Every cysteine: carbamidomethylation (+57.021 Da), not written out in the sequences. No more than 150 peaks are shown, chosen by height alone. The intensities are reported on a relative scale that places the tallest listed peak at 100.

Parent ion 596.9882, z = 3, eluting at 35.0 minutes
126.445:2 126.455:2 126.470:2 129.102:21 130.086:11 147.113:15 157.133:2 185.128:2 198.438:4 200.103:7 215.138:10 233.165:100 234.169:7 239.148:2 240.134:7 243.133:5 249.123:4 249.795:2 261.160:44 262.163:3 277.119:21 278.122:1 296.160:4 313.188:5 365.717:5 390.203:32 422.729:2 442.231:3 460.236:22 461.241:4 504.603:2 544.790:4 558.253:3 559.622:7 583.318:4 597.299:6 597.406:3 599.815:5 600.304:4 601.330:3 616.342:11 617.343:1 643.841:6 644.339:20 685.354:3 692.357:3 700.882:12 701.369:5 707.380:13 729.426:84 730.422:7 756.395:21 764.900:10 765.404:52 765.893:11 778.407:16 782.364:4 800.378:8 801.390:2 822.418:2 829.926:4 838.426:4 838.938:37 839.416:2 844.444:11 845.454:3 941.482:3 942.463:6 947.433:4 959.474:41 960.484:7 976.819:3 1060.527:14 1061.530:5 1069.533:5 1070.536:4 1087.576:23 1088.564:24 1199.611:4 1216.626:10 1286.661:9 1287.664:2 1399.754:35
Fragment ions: {"147.113": "y1", "460.236": "y4", "616.342": "y5", "729.426": "y6", "844.444": "y7", "422.729": "y7(2+)", "959.474": "y8", "1087.576": "y9", "1286.661": "y11", "643.841": "y11(2+)", "1399.754": "y12", "764.900": "y13(2+)", "838.426": "y14(2+)", "261.160": "b2", "390.203": "b3", "1060.527": "b9", "129.102": "y1-H2O", "130.086": "y1-NH3", "442.231": "y4-H2O", "941.482": "y8-H2O", "942.463": "y8-NH3", "599.815": "y10-NH3(2+)", "756.395": "y13-NH3(2+)", "829.926": "y14-NH3(2+)", "685.354": "b6-NH3", "233.165": "a2", "157.133": "internal LA-CO", "185.128": "internal LA", "200.103": "internal AQ", "215.138": "internal EL-CO", "243.133": "internal EL", "249.123": "internal FE-CO", "277.119": "internal FE", "313.188": "internal LAQ", "461.241": "internal FELA", "234.169": "a2 13C", "262.163": "b2 13C", "278.122": "internal FE 13C", "617.343": "y5 13C", "845.454": "y7 13C", "960.484": "y8 13C", "1061.530": "b9 13C", "1287.664": "y11 13C"}
Shortlist: {"LFELAQKDDLRPSEK": 0.99}
Calculated monoisotopic mass: 1787.9418 Da
Error: +0.6 ppm
Bond coverage: 11 of 14
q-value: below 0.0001
Source protein: Aldolase (SMACR_07611, A0A8S9A0F1)
Residues: 249-263
Organism: Sordaria macrospora
Neutral mass: 1787.943 Da

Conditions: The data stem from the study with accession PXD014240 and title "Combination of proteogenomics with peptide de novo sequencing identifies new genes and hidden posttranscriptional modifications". The sample comes from Sordaria macrospora. The peptides come from proteins digested with trypsin.